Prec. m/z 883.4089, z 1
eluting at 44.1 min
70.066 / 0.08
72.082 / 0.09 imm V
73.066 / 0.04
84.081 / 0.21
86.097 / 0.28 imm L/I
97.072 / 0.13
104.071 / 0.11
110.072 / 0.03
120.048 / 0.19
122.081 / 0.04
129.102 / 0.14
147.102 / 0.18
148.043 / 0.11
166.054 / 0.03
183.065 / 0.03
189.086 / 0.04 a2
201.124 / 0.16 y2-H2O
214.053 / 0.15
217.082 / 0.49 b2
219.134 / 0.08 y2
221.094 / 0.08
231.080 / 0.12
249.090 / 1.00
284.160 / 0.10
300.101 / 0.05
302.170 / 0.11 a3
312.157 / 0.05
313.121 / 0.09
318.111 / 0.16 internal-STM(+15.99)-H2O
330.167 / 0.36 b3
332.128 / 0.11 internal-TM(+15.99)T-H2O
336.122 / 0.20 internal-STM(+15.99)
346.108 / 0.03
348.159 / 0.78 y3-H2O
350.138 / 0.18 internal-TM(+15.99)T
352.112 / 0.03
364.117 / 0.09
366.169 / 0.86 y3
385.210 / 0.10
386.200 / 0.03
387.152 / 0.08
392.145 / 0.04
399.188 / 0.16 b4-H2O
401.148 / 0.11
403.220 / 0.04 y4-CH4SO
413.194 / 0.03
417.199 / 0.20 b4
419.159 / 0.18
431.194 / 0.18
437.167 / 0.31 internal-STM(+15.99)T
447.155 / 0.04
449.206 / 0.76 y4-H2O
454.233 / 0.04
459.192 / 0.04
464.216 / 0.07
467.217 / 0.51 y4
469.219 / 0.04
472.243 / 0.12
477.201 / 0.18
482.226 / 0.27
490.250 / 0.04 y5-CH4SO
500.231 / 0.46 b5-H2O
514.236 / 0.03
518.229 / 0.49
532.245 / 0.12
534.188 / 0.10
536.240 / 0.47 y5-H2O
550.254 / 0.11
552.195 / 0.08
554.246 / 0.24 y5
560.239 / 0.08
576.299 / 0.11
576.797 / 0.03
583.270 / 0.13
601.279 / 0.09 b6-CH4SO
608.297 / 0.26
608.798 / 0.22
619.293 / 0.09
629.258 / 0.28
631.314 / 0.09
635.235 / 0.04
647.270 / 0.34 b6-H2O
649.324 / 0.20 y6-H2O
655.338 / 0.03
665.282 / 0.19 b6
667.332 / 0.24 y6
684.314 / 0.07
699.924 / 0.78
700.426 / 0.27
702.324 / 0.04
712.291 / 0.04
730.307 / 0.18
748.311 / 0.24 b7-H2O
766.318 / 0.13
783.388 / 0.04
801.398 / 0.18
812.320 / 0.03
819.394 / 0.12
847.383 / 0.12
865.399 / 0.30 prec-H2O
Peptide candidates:
#1 SELSTM(+15.99)TV (prob. 99%)
Modifications: oxidation on M6
Calculated monoisotopic mass: 882.4004 Da
Precursor error: +1.3 ppm
Matched intensity: 49%
Backbone bonds with an ion: 5 of 7
Precursor neutral mass: 882.402 Da
Residues the ladder does not order: S1-E2, T7-V8

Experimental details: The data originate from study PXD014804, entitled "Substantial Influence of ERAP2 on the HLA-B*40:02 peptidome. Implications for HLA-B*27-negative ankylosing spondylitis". Sample: Homo sapiens. No protease digestion was performed before the peptides were measured. Tandem mass spectra were obtained on Q Exactive by means of HCD fragmentation.